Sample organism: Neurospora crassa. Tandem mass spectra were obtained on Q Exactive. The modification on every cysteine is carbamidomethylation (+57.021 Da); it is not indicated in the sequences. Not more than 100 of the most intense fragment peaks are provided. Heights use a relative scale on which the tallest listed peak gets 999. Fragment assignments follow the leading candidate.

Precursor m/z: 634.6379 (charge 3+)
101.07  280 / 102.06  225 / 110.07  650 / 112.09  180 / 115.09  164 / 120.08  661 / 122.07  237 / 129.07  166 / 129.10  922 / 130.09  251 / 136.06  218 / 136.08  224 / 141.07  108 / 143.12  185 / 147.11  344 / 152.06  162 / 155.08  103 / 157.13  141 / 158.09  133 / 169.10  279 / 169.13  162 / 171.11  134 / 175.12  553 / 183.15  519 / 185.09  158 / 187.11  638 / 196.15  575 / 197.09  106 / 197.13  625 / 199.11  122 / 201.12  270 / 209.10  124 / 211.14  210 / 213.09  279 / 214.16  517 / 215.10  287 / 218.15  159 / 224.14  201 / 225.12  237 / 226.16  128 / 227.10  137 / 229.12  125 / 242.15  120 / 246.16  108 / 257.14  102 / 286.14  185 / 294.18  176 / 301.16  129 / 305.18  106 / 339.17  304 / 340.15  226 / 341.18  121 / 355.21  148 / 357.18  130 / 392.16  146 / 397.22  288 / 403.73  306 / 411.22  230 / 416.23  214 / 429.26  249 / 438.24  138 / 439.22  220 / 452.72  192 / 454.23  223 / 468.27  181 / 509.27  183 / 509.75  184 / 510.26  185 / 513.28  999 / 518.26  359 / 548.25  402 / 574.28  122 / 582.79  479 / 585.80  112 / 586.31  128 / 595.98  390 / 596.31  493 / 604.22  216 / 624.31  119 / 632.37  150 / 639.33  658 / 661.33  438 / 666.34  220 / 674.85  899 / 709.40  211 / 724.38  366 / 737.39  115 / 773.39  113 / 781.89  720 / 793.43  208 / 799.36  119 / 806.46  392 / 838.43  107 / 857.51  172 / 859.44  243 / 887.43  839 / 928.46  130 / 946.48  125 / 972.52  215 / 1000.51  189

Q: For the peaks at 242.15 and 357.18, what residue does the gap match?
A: The interval measures 115.03 and matches aspartate (D), residue mass 115.03.

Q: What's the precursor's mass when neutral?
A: By the relation M = (m/z − 1.00728) × 3, M is 1900.892 Da.

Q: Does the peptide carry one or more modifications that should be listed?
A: Yes. Modification(s): phosphorylation on S16.

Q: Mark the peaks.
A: 175.12 = y(1) +R, 887.43 = y(16)^2, 242.15 = b(2) +QL, 357.18 = b(3) +D, 158.09 = y(1)-NH3, 301.16 = y(3)-H3PO4, 454.23 = y(9)-H3PO4^2, 518.26 = y(10)-H3PO4^2, 582.79 = y(11)-H3PO4^2, 639.33 = y(12)-H3PO4^2, 674.85 = y(13)-H3PO4^2, 724.38 = y(14)-H3PO4^2, 781.89 = y(15)-H3PO4^2, 224.14 = b(2)-H2O, 225.12 = b(2)-NH3, 339.17 = b(3)-H2O, 340.15 = b(3)-NH3, 438.24 = b(4)-H2O, 439.22 = b(4)-NH3, 510.26 = b(5)-NH3, 101.07 = a(1), 214.16 = a(2), 286.14 = int DVA, 102.06 = immonium E, 110.07 = immonium H, 112.09 = immonium R-NH3

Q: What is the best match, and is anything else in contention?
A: QLDVAIEQHAGGQRGS(+79.97)R
Est. probability: 99%

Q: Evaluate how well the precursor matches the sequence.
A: Referenced to the computed m/z of 634.6374, the error is +0.7 ppm.

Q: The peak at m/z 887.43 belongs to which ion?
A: Peak at m/z 887.43, assigned y(16)^2: the last 16 residues (LDVAIEQHAGGQRGSR), charge 2+.